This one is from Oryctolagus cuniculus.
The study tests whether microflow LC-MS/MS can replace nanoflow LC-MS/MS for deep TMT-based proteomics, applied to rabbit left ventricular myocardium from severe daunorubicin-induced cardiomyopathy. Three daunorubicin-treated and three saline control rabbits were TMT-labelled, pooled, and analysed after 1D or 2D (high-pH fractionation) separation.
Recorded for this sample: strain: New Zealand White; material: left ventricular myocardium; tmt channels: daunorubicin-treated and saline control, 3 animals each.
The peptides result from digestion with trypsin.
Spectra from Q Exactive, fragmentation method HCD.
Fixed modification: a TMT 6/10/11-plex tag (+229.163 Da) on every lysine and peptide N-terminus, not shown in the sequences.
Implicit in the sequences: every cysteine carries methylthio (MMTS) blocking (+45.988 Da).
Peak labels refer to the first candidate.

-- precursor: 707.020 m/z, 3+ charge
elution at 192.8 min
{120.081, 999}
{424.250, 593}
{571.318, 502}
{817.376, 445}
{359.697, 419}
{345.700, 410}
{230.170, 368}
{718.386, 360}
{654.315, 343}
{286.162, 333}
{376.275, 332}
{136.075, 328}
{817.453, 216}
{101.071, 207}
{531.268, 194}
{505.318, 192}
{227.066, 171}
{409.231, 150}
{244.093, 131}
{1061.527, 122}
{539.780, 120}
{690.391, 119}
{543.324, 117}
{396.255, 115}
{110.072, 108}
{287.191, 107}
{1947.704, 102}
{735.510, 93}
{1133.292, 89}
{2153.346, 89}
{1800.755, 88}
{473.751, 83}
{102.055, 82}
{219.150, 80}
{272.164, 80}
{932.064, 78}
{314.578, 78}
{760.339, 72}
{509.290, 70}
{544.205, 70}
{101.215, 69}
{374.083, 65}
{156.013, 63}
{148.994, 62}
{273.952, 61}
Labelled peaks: y(1) +K = 376.275 | y(2) +E = 505.318 | y(3) +C = 654.315 | y(4) +Y = 817.376 | b(1) +G = 287.191 | b(2) +H = 424.250 | b(3) +F = 571.318 | b(3)^2+ = 286.162 | b(4) +F = 718.386 | b(4)^2+ = 359.697 | b(5) +V = 817.453 | b(5)^2+ = 409.231 | b(6)^2+ +E = 473.751 | b(7) +D = 1061.527 | b(7)^2+ = 531.268 | a(2) = 396.255 | a(3) = 543.324 | a(4) = 690.391 | internal-DQ = 244.093 | immonium Q = 101.071 | immonium E = 102.055 | immonium H = 110.072 | immonium F = 120.081 | immonium Y = 136.075 | intact tag = 230.170
Putative peptide: GHFFVEDQIYCEK (high)
Modifications: only the fixed ones
Elemental formula: C91[13C]8H145N19[15N]2O26S2
Bonds covered: 11 of 12
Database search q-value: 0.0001
Protein match: PDZ and LIM domain 1 (PDLIM1, G1T5T8)
Protein's organism: Oryctolagus cuniculus
Observed mass: 2118.038 Da
Order not shown by the fragments: Q8-I9